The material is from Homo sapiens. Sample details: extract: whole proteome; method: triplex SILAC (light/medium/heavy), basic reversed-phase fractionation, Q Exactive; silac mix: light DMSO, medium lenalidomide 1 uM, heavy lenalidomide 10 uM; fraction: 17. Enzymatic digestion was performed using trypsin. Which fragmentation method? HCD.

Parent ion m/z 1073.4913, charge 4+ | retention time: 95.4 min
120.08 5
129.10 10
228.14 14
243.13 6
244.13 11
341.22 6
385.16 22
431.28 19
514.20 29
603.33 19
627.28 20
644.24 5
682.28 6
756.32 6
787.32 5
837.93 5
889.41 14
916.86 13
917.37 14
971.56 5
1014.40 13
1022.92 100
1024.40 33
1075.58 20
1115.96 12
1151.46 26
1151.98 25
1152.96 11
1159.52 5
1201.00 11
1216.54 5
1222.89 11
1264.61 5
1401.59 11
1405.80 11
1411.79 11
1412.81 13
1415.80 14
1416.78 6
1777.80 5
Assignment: [-17.0265]-QC[+57.0215]IELEQQFDFLKDLVASVPDMQGDGEDNHMDGDKGAR (high, 90%)
Chemical formula: C180H276N50O66S3; Calculated monoisotopic mass: 4289.8940 Da; Precursor mass error: +9.8 ppm; Explained intensity: 62%; Bonds covered: 15 of 37; Species: Homo sapiens; Measured neutral mass: 4289.936 Da; Residues whose order the peaks leave open: Q1-I3, Q7-F9, D10-D14, S18-V19, P20-D21, M22-Q23, G24-D25, G26-D32, G33-D34, K35-R38
Fragment annotation:
m/z 431.28: y4
m/z 603.33: y6
m/z 1401.59: y13
m/z 787.32: y15 2+
m/z 916.86: y17 2+
m/z 1022.92: y19 2+
m/z 682.28: y19 3+
m/z 1115.96: y21 2+
m/z 1151.46: y22 2+
m/z 1201.00: y23 2+
m/z 385.16: b3
m/z 514.20: b4
m/z 627.28: b5
m/z 756.32: b6
m/z 1159.52: b9
m/z 1777.80: b14
m/z 889.41: b14 2+
m/z 1014.40: y19-NH3 2+
m/z 243.13: int(IE)
m/z 244.13: int(KD)
m/z 644.24: int(PDMQGD)
m/z 120.08: imm(F)